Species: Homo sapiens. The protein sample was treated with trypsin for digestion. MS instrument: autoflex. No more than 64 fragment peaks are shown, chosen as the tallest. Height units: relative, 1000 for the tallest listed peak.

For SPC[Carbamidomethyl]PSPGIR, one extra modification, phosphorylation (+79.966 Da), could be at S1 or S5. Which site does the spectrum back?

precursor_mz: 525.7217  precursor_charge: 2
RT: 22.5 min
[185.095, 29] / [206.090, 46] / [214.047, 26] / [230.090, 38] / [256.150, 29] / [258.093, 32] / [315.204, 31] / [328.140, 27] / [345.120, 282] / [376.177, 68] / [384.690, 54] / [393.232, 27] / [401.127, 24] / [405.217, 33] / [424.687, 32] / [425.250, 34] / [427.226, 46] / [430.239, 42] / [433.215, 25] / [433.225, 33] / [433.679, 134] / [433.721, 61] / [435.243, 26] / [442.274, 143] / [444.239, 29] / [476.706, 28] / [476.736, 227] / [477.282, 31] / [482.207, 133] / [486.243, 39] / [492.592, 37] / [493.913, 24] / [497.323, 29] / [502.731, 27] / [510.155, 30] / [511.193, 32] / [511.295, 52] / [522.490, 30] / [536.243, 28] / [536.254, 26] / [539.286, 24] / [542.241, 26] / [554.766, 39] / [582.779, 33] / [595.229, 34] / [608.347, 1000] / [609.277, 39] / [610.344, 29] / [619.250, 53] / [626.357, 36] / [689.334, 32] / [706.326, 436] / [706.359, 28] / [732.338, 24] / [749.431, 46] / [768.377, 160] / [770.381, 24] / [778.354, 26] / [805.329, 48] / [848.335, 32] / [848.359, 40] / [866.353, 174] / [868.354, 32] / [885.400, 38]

Checked against b3 at 345.120, y6 at 706.326 and y7 at 866.353: S5 fits, no fit for S1. The modification sits at S5, so the peptide is SPC[Carbamidomethyl]PS[Phospho]PGIR.

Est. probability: 0.99
Peak annotations: 442.274 y4; 609.277 y5; 706.326 y6; 866.353 y7; 433.679 y7++; 482.207 y8++; 185.095 b2; 345.120 b3; 425.250 y4-NH3; 511.295 y5-H3PO4; 256.150 y5-H3PO4++; 608.347 y6-H3PO4; 768.377 y7-H3PO4; 848.335 y7-H2O; 384.690 y7-H3PO4++; 433.225 y8-H3PO4++; 511.193 b5-H3PO4; 778.354 b8-H3PO4; 476.736 precursor-H3PO4++